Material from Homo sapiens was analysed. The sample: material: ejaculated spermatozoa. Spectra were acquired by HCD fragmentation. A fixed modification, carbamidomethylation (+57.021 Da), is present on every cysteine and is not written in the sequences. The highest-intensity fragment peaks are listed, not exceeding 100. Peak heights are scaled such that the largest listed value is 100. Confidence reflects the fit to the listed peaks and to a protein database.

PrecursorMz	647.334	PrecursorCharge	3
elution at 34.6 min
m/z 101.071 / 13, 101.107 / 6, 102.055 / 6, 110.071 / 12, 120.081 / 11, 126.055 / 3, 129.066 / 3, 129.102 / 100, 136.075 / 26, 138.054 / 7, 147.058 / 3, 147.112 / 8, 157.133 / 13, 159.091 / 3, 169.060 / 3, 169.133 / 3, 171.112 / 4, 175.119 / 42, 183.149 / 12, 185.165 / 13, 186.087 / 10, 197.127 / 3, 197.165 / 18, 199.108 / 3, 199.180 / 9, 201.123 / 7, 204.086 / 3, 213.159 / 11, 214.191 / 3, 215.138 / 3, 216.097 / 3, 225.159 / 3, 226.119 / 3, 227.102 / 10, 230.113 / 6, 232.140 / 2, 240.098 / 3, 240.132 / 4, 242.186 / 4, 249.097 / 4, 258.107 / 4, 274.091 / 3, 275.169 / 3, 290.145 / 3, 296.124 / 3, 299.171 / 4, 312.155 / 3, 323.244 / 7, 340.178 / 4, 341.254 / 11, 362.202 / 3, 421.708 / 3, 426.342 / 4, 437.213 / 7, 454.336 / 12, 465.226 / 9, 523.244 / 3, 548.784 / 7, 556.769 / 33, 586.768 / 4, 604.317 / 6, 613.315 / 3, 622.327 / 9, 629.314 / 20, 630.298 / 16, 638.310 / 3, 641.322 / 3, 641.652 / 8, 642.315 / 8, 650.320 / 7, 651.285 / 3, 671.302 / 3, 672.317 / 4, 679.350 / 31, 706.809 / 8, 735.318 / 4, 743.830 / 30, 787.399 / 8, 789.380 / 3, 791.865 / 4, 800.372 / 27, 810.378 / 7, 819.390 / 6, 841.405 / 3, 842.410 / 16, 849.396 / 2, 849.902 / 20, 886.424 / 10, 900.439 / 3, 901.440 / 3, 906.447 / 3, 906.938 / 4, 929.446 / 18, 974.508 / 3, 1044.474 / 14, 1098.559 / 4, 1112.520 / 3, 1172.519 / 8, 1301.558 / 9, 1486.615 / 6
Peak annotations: 175.12 -> y1 +R, 290.15 -> y2 +D, 437.21 -> y3 +F, 622.33 -> y5 +GK, 679.35 -> y6 +G, 340.18 -> y6^2+, 842.41 -> y7 +Y, 421.71 -> y7^2+, 929.45 -> y8 +S, 465.23 -> y8^2+, 1044.47 -> y9 +D, 1172.52 -> y10 +Q, 586.77 -> y10^2+, 1301.56 -> y11 +E, 651.29 -> y11^2+, 743.83 -> y13^2+ +GQ, 800.37 -> y14^2+ +L, 849.90 -> y15^2+ +V, 906.45 -> y16^2+ +I, 242.19 -> b2 +KI, 341.25 -> b3 +V, 454.34 -> b4 +L, 604.32 -> y5-18, 706.81 -> y12-17^2+, 735.32 -> y13-17^2+, 791.87 -> y14-17^2+, 225.16 -> b2-17, 323.24 -> b3-18, 101.11 -> a1, 214.19 -> a2, 426.34 -> a4, 641.32 -> prec-18^3+, 641.65 -> prec-17^3+, 171.11 -> int(LG), 185.17 -> int(IV-28), 186.09 -> int(GQ), 213.16 -> int(IV), 230.11 -> int(QE-28), 240.10 -> int(QE-18), 258.11 -> int(QE), 299.17 -> int(LGQ), 101.07 -> Imm-Q, 102.06 -> Imm-E, 120.08 -> Imm-F, 136.08 -> Imm-Y
Ranking: {"KIVLGQEQDSYGGKFDR": 0.99}
Share of listed intensity explained: 51%
Cleavages seen: 14 of 16
Neutral mass: 1938.980 Da
Stretches of unproven order: G5-Q6, G13-K14